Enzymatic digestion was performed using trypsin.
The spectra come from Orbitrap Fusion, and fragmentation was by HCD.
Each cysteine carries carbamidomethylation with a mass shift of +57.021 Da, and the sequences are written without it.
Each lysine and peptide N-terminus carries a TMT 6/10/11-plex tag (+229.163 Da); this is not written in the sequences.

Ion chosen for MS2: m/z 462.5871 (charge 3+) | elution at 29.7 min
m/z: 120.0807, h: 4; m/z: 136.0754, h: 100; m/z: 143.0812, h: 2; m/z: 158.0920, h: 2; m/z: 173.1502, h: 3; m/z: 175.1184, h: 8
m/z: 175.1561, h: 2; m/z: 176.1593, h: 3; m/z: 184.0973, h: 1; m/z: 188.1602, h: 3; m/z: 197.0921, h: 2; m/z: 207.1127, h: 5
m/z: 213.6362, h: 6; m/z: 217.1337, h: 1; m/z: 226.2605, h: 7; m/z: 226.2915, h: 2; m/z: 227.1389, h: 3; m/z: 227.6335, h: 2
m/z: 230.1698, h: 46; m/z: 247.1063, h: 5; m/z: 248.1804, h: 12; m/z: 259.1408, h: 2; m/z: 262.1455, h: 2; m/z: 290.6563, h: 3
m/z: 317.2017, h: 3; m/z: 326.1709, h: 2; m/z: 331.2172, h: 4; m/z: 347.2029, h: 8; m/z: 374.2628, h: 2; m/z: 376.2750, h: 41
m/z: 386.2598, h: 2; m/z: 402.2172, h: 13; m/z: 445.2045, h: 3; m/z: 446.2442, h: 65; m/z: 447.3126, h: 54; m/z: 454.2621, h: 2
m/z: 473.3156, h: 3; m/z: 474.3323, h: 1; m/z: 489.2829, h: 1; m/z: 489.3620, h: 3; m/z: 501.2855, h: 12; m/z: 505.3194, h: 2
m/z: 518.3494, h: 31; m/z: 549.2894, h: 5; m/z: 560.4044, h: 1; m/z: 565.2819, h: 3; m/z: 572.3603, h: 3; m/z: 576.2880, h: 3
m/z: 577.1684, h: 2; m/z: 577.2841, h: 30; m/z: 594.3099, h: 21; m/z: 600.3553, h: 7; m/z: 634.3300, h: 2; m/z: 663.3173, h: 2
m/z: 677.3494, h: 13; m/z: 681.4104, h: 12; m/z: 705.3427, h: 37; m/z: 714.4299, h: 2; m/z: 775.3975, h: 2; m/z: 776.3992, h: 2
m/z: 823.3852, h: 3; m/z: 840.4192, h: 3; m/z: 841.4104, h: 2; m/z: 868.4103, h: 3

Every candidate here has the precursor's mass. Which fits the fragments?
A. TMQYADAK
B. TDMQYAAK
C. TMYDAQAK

Candidate B.

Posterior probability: 0.99
What each peak is: 136.0754 imm. Y | 446.2442 b2 | 447.3126 y2 | 230.1698 cleaved tag | 376.2750 y1 | 705.3427 b4 | 518.3494 y3 | 577.2841 b3 | 677.3494 a4 | 681.4104 y4 | 549.2894 a3 | 331.2172 b1 | 868.4103 b5 | 143.0812 internal AA